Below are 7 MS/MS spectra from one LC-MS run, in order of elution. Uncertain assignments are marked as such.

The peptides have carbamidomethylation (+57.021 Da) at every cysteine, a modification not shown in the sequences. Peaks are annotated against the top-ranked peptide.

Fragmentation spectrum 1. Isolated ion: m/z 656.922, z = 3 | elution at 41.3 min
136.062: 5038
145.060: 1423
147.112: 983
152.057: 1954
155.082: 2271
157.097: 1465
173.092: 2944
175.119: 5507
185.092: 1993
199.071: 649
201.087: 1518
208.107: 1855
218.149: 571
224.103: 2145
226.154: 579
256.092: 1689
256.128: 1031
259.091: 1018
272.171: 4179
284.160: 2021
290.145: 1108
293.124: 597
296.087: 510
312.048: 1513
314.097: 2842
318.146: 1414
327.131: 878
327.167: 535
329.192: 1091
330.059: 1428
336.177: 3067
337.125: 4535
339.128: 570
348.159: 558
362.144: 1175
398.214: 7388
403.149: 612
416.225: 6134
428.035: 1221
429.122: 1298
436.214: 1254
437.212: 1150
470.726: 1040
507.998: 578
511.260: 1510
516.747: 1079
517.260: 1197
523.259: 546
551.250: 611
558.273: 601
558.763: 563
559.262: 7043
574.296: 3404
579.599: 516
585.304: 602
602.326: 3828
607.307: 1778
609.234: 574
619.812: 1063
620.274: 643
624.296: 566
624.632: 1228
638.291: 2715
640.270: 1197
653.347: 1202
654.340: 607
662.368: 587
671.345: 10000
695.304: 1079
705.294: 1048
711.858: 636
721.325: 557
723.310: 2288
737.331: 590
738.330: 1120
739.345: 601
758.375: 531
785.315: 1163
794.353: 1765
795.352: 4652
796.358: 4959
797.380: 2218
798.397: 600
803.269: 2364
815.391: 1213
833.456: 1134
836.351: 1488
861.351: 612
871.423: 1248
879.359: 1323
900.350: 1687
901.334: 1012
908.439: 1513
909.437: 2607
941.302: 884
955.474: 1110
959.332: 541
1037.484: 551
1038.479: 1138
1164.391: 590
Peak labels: y1 (175.119), y4 (416.225), y6 (574.296), y7 (671.345), y7(2+) (336.177), y8 (758.375), y9 (815.391), b2 (145.060), b7 (803.269), y4-H2O (398.214), y7-H2O(2+) (327.167), y9-H2O (797.380), b7-H3PO4 (705.294), b9-H3PO4 (959.332), int(PGT) (256.128)
Rank 1: SGDRS[+79.9663]GYSS[+79.9663]PGSPGTPGSR (30%) / SGDRSGYS[+79.9663]S[+79.9663]PGSPGTPGSR (20%) / SGDRS[+79.9663]GYS[+79.9663]SPGSPGTPGSR (15%) / S[+79.9663]GDRSGYSS[+79.9663]PGSPGTPGSR (10%)

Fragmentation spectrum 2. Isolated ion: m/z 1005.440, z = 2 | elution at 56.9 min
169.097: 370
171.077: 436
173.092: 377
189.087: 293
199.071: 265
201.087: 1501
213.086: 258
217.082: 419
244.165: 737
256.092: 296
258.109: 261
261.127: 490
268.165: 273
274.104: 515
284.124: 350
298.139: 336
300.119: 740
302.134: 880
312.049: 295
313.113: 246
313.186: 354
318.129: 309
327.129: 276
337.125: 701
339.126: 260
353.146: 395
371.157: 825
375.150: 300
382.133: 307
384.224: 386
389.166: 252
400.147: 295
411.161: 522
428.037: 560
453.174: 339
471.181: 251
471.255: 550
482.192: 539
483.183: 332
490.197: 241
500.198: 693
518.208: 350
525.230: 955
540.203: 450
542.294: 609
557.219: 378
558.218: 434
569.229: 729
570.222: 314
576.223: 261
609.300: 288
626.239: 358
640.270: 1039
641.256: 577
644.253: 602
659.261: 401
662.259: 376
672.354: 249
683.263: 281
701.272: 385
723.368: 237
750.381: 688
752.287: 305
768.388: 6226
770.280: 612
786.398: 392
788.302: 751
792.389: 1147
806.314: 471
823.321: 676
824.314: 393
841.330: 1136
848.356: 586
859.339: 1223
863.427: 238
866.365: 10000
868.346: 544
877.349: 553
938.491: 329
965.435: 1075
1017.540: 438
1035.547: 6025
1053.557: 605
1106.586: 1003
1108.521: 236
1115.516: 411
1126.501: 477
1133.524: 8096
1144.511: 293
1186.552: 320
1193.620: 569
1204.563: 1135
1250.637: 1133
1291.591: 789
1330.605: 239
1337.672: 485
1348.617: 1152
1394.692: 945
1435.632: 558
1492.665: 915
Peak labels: y2 (244.165), y3 (411.161), y5 (569.229), y6 (640.270), y8 (866.365), y9 (965.435), y11 (1133.524), y12 (1204.563), y13 (1291.591), y14 (1348.617), y15 (1435.632), y16 (1492.665), b2 (201.087), b3 (302.134), b4 (389.166), b5 (518.208), b7 (662.259), b9 (806.314), b10 (877.349), b13 (1144.511), y3-H3PO4 (313.186), y4-H3PO4 (384.224), y5-H3PO4 (471.255), y6-H3PO4 (542.294), y7-NH3 (752.287), y8-H3PO4 (768.388), y8-H2O (848.356), y10-H3PO4 (938.491), y11-H3PO4 (1035.547), y11-H2O (1115.516), y12-H3PO4 (1106.586), y12-H2O (1186.552), y13-H3PO4 (1193.620), y14-H3PO4 (1250.637), y14-H2O (1330.605), y15-H3PO4 (1337.672), y16-H3PO4 (1394.692), b3-H2O (284.124), b4-H2O (371.157), b5-H2O (500.198), b6-H2O (557.219), b7-H2O (644.253), b8-H2O (701.272), b9-H2O (788.302), b10-H2O (859.339), b13-H2O (1126.501), a2 (173.092), int(AP) (169.097), int(TS-H2O) (171.077), int(TS) (189.087), int(SE-H2O) (199.071), int(SE) (217.082), int(SEG-H2O) (256.092), int(PAV) (268.165), int(SEG) (274.104), int(PEA) (298.139), int(ETS-H2O) (300.119), int(ETS) (318.129), int(TSEG) (375.150)
Rank 1: AETSEGSGSAPAVPEASAS[+79.9663]PK (99%)
PTMs: phosphorylation on S19; Elemental formula: C79H129N22O37P; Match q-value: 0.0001; Stretches of unproven order: A1-E2, P11-A12, P14-E15, S17-A18, P20-K21

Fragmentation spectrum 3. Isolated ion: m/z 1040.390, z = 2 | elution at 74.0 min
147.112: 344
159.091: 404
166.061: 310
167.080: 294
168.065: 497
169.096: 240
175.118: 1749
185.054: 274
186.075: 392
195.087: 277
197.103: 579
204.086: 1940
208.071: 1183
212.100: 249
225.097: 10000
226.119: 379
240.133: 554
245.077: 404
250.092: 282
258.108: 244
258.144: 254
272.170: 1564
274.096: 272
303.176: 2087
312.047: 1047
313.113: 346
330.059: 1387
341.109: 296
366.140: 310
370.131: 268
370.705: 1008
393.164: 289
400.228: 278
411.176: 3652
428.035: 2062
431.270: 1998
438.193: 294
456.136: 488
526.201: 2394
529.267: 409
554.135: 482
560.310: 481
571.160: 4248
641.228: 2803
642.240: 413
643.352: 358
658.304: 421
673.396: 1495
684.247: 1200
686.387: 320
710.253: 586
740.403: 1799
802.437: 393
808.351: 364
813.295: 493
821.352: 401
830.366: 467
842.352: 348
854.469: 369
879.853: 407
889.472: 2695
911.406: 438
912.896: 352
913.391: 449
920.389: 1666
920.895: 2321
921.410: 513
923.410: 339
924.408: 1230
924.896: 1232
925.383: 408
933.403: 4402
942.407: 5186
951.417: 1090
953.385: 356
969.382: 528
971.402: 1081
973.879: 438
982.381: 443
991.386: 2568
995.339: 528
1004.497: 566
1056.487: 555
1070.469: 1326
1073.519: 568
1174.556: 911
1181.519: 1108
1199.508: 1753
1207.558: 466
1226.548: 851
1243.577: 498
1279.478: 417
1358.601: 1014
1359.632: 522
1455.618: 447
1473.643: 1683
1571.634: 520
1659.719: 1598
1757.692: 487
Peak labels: y1 (175.118), y3 (303.176), y4 (431.270), y5 (560.310), y6 (673.396), y7 (802.437), y8 (889.472), y9 (1004.497), b2 (225.097), b3 (411.176), b4 (526.201), b5 (641.228), y10-H3PO4 (1073.519), y11-H3PO4 (1174.556), y15-H3PO4 (1757.692), b3-H2O (393.164), b6-H3PO4 (710.253), a2 (197.103), precursor-H3PO4(2+) (991.386), Imm-W (159.091)
Rank 1: SHWDDS[+79.9663]TS[+79.9663]DSELEKGAR (90%) / SHWDDS[+79.9663]T[+79.9663]SDSELEKGAR (5%)
PTMs: phosphorylation on S6 and phosphorylation on S8; Elemental formula: C78H120N24O39P2; Stretches of unproven order: S1-H2, S6-S8, G15-A16

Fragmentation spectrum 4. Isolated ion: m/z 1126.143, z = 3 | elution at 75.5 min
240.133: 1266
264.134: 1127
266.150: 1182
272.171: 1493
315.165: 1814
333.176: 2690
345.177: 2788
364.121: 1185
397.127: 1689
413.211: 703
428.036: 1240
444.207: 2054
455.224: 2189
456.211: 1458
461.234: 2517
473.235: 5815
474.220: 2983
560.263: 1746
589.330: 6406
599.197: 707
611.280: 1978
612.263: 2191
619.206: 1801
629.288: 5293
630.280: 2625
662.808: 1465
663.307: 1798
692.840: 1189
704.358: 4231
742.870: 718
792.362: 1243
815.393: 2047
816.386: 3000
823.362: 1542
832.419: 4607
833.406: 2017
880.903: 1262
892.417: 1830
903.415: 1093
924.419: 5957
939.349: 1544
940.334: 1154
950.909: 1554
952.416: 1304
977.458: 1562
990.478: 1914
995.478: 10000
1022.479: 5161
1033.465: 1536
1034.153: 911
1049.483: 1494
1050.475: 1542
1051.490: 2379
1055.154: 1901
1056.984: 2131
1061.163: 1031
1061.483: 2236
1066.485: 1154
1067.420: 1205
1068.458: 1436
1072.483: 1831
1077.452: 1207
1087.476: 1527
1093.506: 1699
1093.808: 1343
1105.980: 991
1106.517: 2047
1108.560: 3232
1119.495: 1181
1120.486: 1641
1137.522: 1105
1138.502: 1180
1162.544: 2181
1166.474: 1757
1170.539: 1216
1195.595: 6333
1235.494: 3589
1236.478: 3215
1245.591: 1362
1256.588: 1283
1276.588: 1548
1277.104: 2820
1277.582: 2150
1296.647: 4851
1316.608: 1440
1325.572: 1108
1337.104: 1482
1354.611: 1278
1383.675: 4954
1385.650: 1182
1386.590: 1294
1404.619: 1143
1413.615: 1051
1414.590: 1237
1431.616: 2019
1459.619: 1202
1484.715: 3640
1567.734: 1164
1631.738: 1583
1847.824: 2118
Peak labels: y3 (333.176), y4 (461.234), y5 (589.330), y6 (704.358), y7 (832.419), y8 (995.478), y9 (1108.560), y10 (1195.595), y11 (1296.647), y12 (1383.675), y13 (1484.715), y13(2+) (742.870), y14 (1631.738), y14(2+) (816.386), y15(2+) (880.903), y16 (1847.824), y16(2+) (924.419), y18(2+) (1022.479), y19(2+) (1105.980), y23(2+) (1325.572), b3 (345.177), b4 (473.235), b5 (560.263), b8 (939.349), b10 (1166.474), y3-H2O (315.165), y4-NH3 (444.207), y7-NH3 (815.393), y8-H2O (977.458), y16-CH4SO(2+) (892.417), y18-CH4SO(2+) (990.478), y19-H3PO4(2+) (1056.984), y20-H3PO4(2+) (1106.517), y21-H3PO4(2+) (1170.539), y23-H3PO4(2+) (1276.588), b4-H2O (455.224), b4-NH3 (456.211), b6-H3PO4 (629.288), b11-H3PO4 (1235.494), b13-H3PO4 (1431.616)
Rank 1: SEKQSS[+79.9663]PDQVS[+79.9663]PVSEM[+15.9949]TSTSLYQDKQEGK (95%)
PTMs: phosphorylation on S6, phosphorylation on S11 and oxidation on M16; Elemental formula: C132H216N36O61P2S; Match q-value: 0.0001; Stretches of unproven order: S1-K3, P7-D8, Q9-V10, P12-V13, E27-K29

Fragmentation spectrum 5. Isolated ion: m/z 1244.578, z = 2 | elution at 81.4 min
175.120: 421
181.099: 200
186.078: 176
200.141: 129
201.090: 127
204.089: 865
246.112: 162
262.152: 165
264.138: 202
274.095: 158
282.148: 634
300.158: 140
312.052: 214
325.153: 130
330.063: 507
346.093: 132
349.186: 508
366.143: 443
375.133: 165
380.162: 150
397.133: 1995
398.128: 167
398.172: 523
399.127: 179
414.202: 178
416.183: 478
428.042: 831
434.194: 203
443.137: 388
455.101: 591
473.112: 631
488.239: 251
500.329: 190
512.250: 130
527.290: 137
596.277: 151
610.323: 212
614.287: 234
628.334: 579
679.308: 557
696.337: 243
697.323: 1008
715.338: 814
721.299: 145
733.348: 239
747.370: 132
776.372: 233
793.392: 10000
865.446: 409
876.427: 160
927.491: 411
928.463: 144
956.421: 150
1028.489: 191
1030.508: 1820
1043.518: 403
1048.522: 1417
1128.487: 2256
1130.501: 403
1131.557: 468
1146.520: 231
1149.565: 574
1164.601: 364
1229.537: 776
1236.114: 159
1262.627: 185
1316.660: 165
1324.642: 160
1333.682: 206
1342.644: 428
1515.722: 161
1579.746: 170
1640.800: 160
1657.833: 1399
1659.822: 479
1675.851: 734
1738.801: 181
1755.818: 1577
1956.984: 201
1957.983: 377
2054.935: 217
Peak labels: y1 (175.120), y2 (262.152), y3 (349.186), y4 (512.250), y6 (696.337), y7 (793.392), y10 (1128.487), y11 (1229.537), y17 (1755.818), y20 (2054.935), b3 (246.112), b5 (434.194), b8 (733.348), b13 (1146.520), y6-NH3 (679.308), y7-NH3 (776.372), y8-H3PO4 (876.427), y10-H3PO4 (1030.508), y11-H3PO4 (1131.557), y17-H3PO4 (1657.833), y17-NH3 (1738.801), y20-H3PO4 (1956.984), b5-H2O (416.183), b7-H2O (614.287), b8-H2O (715.338), b11-H2O (956.421), b15-H2O (1342.644), int(PPS-H2O) (264.138), int(PPS) (282.148), int(TPT) (300.158), int(PGSTA) (414.202), int(PGSTAI) (527.290), y20-H3PO4 isotope (1957.983)
Rank 1: SGTSTPTTPGSTAITPGT[+79.9663]PPSYSSR (45%) / SGTSTPTTPGS[+79.9663]TAITPGTPPSYSSR (25%) / SGTSTPTTPGST[+79.9663]AITPGTPPSYSSR (15%)

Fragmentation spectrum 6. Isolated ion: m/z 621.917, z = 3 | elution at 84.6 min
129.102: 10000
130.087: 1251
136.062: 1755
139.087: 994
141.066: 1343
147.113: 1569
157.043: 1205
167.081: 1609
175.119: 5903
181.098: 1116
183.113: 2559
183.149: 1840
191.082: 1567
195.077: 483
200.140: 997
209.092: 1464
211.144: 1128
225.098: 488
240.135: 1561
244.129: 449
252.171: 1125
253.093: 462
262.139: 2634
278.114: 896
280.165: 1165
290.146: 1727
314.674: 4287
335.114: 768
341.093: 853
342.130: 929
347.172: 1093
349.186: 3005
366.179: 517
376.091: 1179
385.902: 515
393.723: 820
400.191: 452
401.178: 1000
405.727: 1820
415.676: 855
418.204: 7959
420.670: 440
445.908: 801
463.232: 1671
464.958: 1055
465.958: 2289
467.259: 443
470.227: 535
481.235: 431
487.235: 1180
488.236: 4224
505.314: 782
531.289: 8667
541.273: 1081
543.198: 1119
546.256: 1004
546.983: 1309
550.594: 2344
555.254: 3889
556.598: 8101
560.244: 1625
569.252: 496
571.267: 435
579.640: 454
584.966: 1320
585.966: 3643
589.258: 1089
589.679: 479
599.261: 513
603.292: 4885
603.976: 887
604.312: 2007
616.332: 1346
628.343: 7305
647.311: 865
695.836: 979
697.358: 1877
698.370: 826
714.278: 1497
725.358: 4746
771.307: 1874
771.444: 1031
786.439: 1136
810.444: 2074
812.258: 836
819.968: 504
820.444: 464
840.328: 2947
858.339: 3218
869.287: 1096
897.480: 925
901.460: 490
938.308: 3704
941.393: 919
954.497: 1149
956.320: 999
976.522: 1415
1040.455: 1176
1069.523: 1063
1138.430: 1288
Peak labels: y1 (175.119), y2 (290.146), y3 (418.204), y4 (531.289), y5 (628.343), y5(2+) (314.674), b2 (209.092), b3 (376.091), b7 (812.258), b8 (869.287), b9 (956.320), y3-H2O (400.191), y3-NH3 (401.178), y6-H3PO4 (697.358), y6-H3PO4(2+) (349.186), y7-H3PO4 (810.444), y7-H3PO4(2+) (405.727), y8-H3PO4 (897.480), y9-H3PO4 (954.497), y10-H3PO4 (1069.523), y12-H3PO4(2+) (647.311), y13-H3PO4(2+) (695.836), b2-H2O (191.082), b3-H3PO4 (278.114), b6-H3PO4 (599.261), b7-H3PO4 (714.278), b8-H3PO4 (771.307), b9-H3PO4 (858.339), b9-H2O (938.308), b11-H3PO4 (1138.430), a2 (181.098), precursor-H3PO4(3+) (589.258), int(PL-CO) (183.149), int(PL) (211.144), int(SH) (225.098), int(HD) (253.093)
Rank 1: [-17.0265]-QPS[+79.9663]PSHDGSLS[+79.9663]PLQDR (99%)
PTMs: cyclisation to pyroglutamate on the N-terminus, phosphorylation on S3 and phosphorylation on S11; Elemental formula: C71H112N22O33P2; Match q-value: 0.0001; Stretches of unproven order: Q1-P2, P4-D7, L10-S11

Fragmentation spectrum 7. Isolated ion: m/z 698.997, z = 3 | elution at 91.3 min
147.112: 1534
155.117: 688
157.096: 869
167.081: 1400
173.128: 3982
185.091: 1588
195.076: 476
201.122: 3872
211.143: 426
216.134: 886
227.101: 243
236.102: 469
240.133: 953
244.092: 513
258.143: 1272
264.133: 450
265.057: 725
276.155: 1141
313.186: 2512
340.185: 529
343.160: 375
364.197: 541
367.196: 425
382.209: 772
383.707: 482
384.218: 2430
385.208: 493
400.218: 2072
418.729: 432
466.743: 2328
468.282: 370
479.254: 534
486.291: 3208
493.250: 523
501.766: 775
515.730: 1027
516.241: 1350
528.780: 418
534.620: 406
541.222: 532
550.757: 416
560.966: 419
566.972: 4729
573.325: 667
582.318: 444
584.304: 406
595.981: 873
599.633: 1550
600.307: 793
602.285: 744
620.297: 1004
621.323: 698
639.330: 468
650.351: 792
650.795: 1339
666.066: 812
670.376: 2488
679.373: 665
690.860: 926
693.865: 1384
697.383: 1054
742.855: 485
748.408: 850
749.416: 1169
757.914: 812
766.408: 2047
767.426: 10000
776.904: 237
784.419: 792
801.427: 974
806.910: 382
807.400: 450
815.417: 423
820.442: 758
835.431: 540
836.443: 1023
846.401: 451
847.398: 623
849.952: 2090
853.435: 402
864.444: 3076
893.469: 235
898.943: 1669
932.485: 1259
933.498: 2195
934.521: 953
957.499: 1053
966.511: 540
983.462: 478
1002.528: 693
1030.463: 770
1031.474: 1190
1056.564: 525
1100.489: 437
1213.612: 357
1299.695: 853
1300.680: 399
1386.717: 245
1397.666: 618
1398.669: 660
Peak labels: y1 (147.112), y2 (276.155), y4 (486.291), y5 (573.325), y6 (670.376), y7 (767.426), y7(2+) (384.218), y9 (1031.474), y9(2+) (516.241), b2 (201.122), b4 (385.208), b7 (697.383), b8 (784.419), y2-H2O (258.143), y4-H2O (468.282), y7-H2O (749.416), y8-H3PO4 (836.443), y8-H3PO4(2+) (418.729), y9-H3PO4 (933.498), y10-H3PO4 (1100.489), y10-H3PO4(2+) (550.757), y13-H3PO4 (1397.666), y14-H3PO4(2+) (742.855), y15-H3PO4(2+) (806.910), y17-H3PO4(2+) (898.943), b4-H2O (367.196), b6-H2O (582.318), b7-H2O (679.373), b8-H2O (766.408), b8-H2O(2+) (383.707), b10-H3PO4 (966.511), a2 (173.128), int(SP-CO) (157.096), int(SP-H2O) (167.081), int(SP) (185.091), int(PL) (211.143), int(SK) (216.134), int(S[+79.9663]P) (265.057), int(PSK) (313.186), int(PLE) (340.185), int(SPSK) (400.218), int(PSKSPS) (584.304), int(PPSPLE) (621.323), y13-H3PO4 isotope (1398.669)
Rank 1: LSPSKSPSLS[+79.9663]PS[+79.9663]PPSPLEK (95%)
PTMs: phosphorylation on S10 and phosphorylation on S12; Elemental formula: C86H145N21O35P2; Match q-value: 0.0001; Stretches of unproven order: L1-S2, P3-S4, K5-P7, L9-S10, P11-S12, P16-L17

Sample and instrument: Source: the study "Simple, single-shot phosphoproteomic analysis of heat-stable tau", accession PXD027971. Species in the dataset: Macaca mulatta and Rattus norvegicus. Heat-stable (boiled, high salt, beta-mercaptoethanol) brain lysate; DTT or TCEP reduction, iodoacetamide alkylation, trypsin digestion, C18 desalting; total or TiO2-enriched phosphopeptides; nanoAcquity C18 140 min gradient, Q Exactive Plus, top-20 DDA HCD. Recorded for this sample: material: dorsolateral prefrontal cortex; time: 28.6 years of age; age group: aged; extract: heat-stable fraction, TiO2 phosphopeptide enrichment. Proteins were cut into peptides with trypsin.